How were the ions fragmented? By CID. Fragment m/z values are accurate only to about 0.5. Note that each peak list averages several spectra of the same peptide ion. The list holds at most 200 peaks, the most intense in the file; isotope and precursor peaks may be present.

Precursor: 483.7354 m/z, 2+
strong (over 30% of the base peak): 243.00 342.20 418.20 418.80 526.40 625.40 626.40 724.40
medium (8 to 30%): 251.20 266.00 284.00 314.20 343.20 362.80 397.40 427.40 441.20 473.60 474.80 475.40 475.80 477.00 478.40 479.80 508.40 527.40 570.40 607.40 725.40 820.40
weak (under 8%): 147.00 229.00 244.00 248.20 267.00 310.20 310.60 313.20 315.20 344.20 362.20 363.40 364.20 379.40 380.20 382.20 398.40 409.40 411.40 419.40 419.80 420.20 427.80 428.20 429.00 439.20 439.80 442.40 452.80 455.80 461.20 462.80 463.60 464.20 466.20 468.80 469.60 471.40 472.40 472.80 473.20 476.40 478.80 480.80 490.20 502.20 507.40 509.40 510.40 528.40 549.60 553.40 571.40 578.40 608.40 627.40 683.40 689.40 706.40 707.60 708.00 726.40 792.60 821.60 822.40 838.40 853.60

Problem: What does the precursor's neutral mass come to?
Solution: (m/z − 1.00728) × 2 = 965.456 Da.

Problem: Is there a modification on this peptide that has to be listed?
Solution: Yes; oxidation on M6.

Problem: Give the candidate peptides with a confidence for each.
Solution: IEVVEM[Oxidation]CK
Confidence: secure

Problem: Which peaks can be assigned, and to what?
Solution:
| m/z | ion |
|---|---|
| 397.40 | y3+ |
| 526.40 | y4+ |
| 625.40 | y5+ |
| 724.40 | y6+ |
| 362.80 | y6++ |
| 427.40 | y7++ |
| 243.00 | b2+ |
| 342.20 | b3+ |
| 441.20 | b4+ |
| 570.40 | b5+ |
| 820.40 | b7+ |
| 607.40 | y5-H2O+ |
| 706.40 | y6-H2O+ |
| 314.20 | a3+ |
| 474.80 | p-H2O++ |
| 442.40 | b4+ iso1 |
| 527.40 | y4+ iso1 |
| 571.40 | b5+ iso1 |
| 608.40 | y5-H2O+ iso1 |
| 626.40 | y5+ iso1 |
| 725.40 | y6+ iso1 |
| 821.60 | b7+ iso1 |

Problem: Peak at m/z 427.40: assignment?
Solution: At m/z 427.40: y7++, corresponding to the last 7 residues (EVVEMCK), charge 2+.

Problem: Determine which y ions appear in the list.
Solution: y3, y4, y5, y6 and y7.

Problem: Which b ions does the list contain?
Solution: b2, b3, b4, b5 and b7.